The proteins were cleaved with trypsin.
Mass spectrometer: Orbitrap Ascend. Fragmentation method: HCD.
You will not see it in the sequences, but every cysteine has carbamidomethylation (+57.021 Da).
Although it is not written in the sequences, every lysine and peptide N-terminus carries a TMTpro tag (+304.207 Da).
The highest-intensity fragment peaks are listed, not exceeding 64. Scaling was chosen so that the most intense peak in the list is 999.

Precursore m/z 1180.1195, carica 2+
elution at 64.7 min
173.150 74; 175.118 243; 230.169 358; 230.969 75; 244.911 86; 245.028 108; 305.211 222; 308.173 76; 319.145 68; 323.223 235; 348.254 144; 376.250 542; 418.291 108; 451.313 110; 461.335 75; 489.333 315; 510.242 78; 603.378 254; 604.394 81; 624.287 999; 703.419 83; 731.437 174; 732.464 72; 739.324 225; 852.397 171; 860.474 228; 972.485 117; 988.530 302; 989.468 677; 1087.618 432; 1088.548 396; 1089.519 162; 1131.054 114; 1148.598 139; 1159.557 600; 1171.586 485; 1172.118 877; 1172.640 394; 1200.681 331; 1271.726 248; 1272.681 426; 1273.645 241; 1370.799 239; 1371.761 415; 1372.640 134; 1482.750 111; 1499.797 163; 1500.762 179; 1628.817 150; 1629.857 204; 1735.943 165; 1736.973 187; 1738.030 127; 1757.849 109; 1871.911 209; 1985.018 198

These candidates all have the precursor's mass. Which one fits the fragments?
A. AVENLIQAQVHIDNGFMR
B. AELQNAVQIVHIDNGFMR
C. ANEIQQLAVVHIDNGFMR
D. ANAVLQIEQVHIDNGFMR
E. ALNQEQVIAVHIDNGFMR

Candidate E: ALNQEQVIAVHIDNGFMR.

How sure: 99%
Fragment ions:
175.12 → y1 +R
510.24 → y4 +GFM
624.29 → y5 +N
739.32 → y6 +D
852.40 → y7 +I
989.47 → y8 +H
1088.55 → y9 +V
1159.56 → y10 +A
1499.80 → y13 +QVI
1628.82 → y14 +E
376.25 → b1 +A
489.33 → b2 +L
603.38 → b3 +N
731.44 → b4 +Q
860.47 → b5 +E
988.53 → b6 +Q
1087.62 → b7 +V
1200.68 → b8 +I
1271.73 → b9 +A
1370.80 → b10 +V
1735.94 → b13 +HID
1482.75 → y13-NH3
348.25 → a1
461.34 → a2
305.21 → intact tag